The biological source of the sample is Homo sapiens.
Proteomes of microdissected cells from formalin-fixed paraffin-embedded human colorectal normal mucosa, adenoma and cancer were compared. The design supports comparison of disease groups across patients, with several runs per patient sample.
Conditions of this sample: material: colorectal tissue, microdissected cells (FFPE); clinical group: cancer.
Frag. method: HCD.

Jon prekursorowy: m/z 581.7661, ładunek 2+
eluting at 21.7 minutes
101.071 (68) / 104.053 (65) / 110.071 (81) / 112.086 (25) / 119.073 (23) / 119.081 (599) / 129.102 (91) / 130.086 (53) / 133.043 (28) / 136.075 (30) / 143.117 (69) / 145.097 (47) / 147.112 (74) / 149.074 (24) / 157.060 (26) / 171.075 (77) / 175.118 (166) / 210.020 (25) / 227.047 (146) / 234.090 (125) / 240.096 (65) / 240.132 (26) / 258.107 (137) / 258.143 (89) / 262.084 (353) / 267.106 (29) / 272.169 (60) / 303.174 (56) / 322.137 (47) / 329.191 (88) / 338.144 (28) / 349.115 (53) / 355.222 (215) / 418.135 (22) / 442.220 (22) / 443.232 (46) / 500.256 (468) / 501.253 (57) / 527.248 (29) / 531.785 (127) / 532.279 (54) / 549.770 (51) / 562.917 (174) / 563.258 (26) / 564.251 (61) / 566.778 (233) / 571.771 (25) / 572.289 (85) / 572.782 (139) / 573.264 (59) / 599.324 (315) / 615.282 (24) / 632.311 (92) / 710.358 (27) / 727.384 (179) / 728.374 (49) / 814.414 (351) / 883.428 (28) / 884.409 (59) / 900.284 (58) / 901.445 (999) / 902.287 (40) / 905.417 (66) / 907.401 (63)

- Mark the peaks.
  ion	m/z
y1	175.118
y2	272.169
y3	329.191
y4	443.232
y5	500.256
y6	599.324
y7	727.384
y8	814.414
y9	901.445
b2	262.084
b3	349.115
y7-NH3	710.358
y9-H2O	883.428
y9-H2O++	442.220
b4-H2O	418.135
a2	234.090
imm(Q)	101.071
imm(R-NH3)	112.086
imm(C(cam))	133.043

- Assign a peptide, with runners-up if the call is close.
  1. TC[Carbamidomethyl]SSQVGNGPR, high, 99%

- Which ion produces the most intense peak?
  m/z 901.445, ion y9, the last 9 residues (SSQVGNGPR), charge 1+.